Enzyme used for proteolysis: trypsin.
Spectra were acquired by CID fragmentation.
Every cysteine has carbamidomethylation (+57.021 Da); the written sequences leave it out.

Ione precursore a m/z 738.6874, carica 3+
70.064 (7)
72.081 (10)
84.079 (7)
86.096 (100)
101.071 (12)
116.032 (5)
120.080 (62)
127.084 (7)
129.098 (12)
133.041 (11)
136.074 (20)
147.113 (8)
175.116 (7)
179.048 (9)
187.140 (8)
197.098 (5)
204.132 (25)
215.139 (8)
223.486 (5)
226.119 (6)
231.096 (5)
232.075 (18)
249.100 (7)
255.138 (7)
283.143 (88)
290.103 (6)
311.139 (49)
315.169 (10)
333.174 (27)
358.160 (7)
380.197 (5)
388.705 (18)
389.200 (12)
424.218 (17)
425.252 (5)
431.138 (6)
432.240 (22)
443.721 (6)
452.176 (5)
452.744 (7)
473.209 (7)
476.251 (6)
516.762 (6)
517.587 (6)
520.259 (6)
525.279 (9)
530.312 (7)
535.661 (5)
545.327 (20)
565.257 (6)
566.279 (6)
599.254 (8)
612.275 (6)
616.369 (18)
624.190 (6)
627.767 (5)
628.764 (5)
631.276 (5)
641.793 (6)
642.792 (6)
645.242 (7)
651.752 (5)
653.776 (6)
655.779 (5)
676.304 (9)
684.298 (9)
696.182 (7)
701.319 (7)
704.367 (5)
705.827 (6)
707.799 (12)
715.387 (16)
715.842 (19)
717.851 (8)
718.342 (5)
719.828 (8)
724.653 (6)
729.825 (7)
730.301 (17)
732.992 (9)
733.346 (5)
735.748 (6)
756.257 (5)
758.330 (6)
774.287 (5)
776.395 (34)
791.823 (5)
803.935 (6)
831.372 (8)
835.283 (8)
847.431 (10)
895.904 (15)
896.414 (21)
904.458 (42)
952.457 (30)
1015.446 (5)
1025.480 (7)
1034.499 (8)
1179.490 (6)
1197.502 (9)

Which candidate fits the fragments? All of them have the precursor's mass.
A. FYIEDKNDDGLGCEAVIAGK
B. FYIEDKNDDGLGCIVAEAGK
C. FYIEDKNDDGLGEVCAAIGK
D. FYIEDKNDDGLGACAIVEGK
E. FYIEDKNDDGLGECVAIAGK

Candidate D. b and y ions matched to peaks: 11 for A, 11 for B, 11 for C, 18 for D and 11 for E.

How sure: 0.99
Annotation:
72.08 → imm(V)
86.10 → imm(L/I)
120.08 → imm(F)
133.04 → imm(C(cam))
136.07 → imm(Y)
147.11 → y1+
204.13 → y2+
232.08 → internal AC
283.14 → a2+
311.14 → b2+
315.17 → y3-H2O+
333.17 → y3+
358.16 → internal IED
388.71 → y7++
424.22 → b3+
432.24 → y4+
443.72 → y9-H2O++
545.33 → y5+
599.25 → b10++
616.37 → y6+
684.30 → b12++
701.32 → y14-NH3++
719.83 → b13++
776.40 → y7+
847.43 → y8+
895.90 → y17++
904.46 → y9+
952.46 → y18++
1025.48 → b19-H2O++
1179.49 → b10-H2O+
1197.50 → b10+